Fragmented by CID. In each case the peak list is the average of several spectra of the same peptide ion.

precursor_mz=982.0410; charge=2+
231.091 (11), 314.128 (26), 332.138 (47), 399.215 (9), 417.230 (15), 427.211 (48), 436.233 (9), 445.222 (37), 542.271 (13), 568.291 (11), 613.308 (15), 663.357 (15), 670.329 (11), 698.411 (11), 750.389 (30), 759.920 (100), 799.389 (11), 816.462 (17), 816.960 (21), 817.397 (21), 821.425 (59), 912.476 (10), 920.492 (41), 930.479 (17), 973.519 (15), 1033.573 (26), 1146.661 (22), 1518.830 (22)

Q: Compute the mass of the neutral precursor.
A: 1962.067 Da, from (m/z − 1.00728) × 2.

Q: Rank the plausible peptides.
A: TETLPAGFLLVASNLTSTK (very strong)

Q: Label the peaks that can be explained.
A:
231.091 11 b2+
314.128 26 b3-H2O+
332.138 47 b3+
399.215 9 ?
417.230 15 a4+
427.211 48 b4-H2O+
436.233 9 y4+
445.222 37 b4+
542.271 13 b5+
568.291 11 ?
613.308 15 b6+
663.357 15 y6+
670.329 11 b7+
698.411 11 ?
750.389 30 y7+
759.920 100 y15++
799.389 11 b8-H2O+
816.462 17 y16++
816.960 21 y16++ 13C
817.397 21 b8+
821.425 59 y8+
912.476 10 b9-H2O+
920.492 41 y9+
930.479 17 b9+
973.519 15 precursor-NH3++
1033.573 26 y10+
1146.661 22 y11+
1518.830 22 y15+

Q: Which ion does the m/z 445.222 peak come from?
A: m/z 445.222: b4+, the first 4 residues (TETL), charge 1+.

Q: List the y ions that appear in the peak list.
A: y4, y6, y7, y8, y9, y10, y11, y15 and y16.

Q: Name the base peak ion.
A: m/z 759.920 = y15++; the last 15 residues (PAGFLLVASNLTSTK), charge 2+.